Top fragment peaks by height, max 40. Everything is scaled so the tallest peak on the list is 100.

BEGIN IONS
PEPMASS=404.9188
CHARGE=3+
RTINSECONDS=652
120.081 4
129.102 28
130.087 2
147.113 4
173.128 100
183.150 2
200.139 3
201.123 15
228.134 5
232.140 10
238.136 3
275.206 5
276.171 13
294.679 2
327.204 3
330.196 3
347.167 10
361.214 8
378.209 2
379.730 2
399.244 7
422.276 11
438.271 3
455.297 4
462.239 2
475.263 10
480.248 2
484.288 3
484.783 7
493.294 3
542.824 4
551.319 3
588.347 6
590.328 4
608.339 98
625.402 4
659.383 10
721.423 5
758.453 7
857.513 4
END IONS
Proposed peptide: KVQVVALKDGR (0.99)
Chemical formula: C53H97N17O15 | Monoisotopic mass: 1211.7350 Da | Mass error: -0.4 ppm | Explained intensity: 25% | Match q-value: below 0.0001 | Protein: Efflux transporter, RND family, MFP subunit (Amuc_1939, B2UNN6) | Protein positions: 344-354 | Measured neutral mass: 1211.735 Da | Residues whose order the peaks leave open: G10-R11
Peak identities:
ion	m/z
y2	232.140
y4(2+)	238.136
y5(2+)	294.679
int VQV	327.204
y6(2+)	330.196
y3	347.167
y7(2+)	379.730
prec-NH3(3+)	399.244
b4-NH3	438.271
b4	455.297
y4	475.263
y9-H2O(2+)	484.288
y9-NH3(2+)	484.783
y9(2+)	493.294
y10(2+)	542.824
y5	588.347
b6	625.402
y6	659.383
y7	758.453
y8	857.513
Probable second peptide in the scan: SLGEFKK, charge 2, m/z 404.73; its peaks: y1 147.113, b2 201.123, y2 275.206, y3 422.276, y4 551.319, y5 608.339, y6 721.423

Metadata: The sample derives from Akkermansia muciniphila ATCC BAA-835. Sample conditions: strain: MucT (ATCC BAA-835); material: cells; medium: basal medium; treatment: vehicle control; time: 21 h. The protein sample was treated with trypsin for digestion. MS instrument: Orbitrap Exploris 480 | fragmentation: HCD.